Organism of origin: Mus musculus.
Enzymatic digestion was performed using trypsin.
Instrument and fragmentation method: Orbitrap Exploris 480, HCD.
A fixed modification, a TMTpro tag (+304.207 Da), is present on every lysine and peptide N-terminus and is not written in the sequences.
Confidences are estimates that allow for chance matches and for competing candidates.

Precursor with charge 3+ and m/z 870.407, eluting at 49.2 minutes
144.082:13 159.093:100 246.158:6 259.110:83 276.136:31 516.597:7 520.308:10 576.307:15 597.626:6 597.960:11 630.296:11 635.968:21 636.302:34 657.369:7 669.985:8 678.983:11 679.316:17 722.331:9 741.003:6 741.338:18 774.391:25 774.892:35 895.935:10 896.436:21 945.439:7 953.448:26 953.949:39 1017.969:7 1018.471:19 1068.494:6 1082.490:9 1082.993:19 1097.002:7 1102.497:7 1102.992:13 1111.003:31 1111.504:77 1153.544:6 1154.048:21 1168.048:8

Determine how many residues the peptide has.
It has 20 residues.

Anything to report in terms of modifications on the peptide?
None.

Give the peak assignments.
159.09 (imm. W) | 1111.50 (b17++ isotope) | 953.95 (b14++ isotope) | 774.89 (b11++ isotope) | 1111.00 (b17++) | 276.14 (y2+) | 953.45 (b14++) | 774.39 (b11++) | 1082.99 (b16++ isotope) | 576.31 (b7++) | 1102.99 (b17-NH3++ isotope) | 520.31 (b2+) | 895.94 (b13++) | 1082.49 (b16++) | 657.37 (b3+) | 1017.97 (b15++) | 1102.50 (b17-NH3++)

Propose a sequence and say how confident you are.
{"SQHSNHRPSPDQDDEEGIWA": "99%"}

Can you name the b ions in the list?
b2, b3, b7, b11, b13, b14, b15, b16 and b17.